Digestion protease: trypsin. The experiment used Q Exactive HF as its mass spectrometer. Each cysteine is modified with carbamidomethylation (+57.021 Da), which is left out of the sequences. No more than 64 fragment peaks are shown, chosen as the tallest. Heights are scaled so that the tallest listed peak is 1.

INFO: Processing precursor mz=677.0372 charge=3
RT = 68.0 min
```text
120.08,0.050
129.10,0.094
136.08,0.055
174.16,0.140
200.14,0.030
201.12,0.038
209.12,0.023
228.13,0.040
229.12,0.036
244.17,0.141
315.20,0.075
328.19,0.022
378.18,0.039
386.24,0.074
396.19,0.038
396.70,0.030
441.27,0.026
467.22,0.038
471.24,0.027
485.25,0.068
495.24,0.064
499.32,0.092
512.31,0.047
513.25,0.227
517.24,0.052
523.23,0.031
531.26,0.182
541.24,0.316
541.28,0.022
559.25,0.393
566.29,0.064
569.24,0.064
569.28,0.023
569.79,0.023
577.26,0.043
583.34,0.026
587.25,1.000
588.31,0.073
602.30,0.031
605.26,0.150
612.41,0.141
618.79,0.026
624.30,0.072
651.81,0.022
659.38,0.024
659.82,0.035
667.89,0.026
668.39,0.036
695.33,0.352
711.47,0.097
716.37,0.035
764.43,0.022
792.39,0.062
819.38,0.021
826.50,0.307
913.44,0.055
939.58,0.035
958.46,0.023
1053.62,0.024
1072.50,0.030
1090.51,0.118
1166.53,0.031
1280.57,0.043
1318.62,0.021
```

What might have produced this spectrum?
#1 DLTHVEPPSNIDVILAAPK 99%

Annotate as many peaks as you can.
244.17,y2
315.20,y3
386.24,y4
499.32,y5
612.41,y6
711.47,y7
826.50,y8
939.58,y9
1053.62,y10
667.89,y13 2+
229.12,b2
467.22,b4
566.29,b5
695.33,b6
792.39,b7
396.70,b7 2+
1090.51,b10
602.30,b11 2+
1318.62,b12
659.82,b12 2+
129.10,y1-H2O
659.38,y13-NH3 2+
958.46,b9-H2O
1072.50,b10-H2O
201.12,a2
328.19,internal IDV
396.19,internal PPSN
441.27,internal IDVI
624.30,internal PPSNID
668.39,y13 2+ iso1

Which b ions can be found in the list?
b2, b4, b5, b6, b7, b10, b11 and b12.

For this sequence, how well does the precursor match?
The theoretical value, m/z 677.0370, yields a relative error of +0.3 ppm.